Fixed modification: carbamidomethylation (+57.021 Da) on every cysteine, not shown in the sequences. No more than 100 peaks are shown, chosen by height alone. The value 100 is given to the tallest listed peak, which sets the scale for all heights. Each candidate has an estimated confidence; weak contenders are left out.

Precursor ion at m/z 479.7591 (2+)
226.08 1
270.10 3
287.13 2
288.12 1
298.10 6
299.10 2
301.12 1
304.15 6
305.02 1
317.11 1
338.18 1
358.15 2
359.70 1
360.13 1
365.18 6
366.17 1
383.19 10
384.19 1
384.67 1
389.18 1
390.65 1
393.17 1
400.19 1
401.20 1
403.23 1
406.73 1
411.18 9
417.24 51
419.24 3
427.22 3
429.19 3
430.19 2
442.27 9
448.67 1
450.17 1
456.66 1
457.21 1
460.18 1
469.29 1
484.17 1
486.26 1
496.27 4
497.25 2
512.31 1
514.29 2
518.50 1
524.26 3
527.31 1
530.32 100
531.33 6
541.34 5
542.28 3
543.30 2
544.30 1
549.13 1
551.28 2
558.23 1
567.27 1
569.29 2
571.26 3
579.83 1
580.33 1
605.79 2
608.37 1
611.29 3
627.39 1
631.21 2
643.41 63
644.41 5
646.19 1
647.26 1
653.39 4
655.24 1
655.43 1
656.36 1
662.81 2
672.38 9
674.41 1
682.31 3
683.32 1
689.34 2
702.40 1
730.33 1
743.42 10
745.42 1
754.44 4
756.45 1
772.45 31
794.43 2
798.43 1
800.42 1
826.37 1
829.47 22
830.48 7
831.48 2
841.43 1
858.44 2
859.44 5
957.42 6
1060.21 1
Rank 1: EGELLLER
Posterior probability: 99%
Modified residues: none
Monoisotopic mass: 957.5131 Da
Mass error: -9.9 ppm
Explained intensity: 67%
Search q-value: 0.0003
Protein: DUF1783-domain-containing protein (PDIGIT_LOCUS11771, A0A9W4UME2)
Residues: 65-72
Species: Periconia digitata
Observed mass: 957.504 Da
Residues whose order the peaks leave open: E7-R8
Fragment annotation: y(2)-NH3+ 287.13, a(3)+ 288.12, b(3)-H2O+ 298.10, b(3)-H2O+ 13C 299.10, y(2)+ 304.15, a(4)+ 401.20, b(4)-H2O+ 411.18, y(3)+ 417.24, b(4)+ 429.19, b(4)+ 13C 430.19, y(4)-H2O+ 512.31, b(5)-H2O+ 524.26, y(4)+ 530.32, y(4)+ 13C 531.33, b(5)+ 542.28, y(5)+ 643.41, y(5)+ 13C 644.41, y(6)-H2O+ 754.44, y(6)+ 772.45, y(7)+ 829.47, y(7)+ 13C 830.48, y(7)+ 13C2 831.48

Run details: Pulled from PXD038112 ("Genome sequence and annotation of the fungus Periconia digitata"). The sample was taken from Periconia digitata. Sample conditions: strain: Y3 (CNCM I-4278); material: mycelium. Cleavage enzyme: trypsin. Spectra from timsTOF Pro.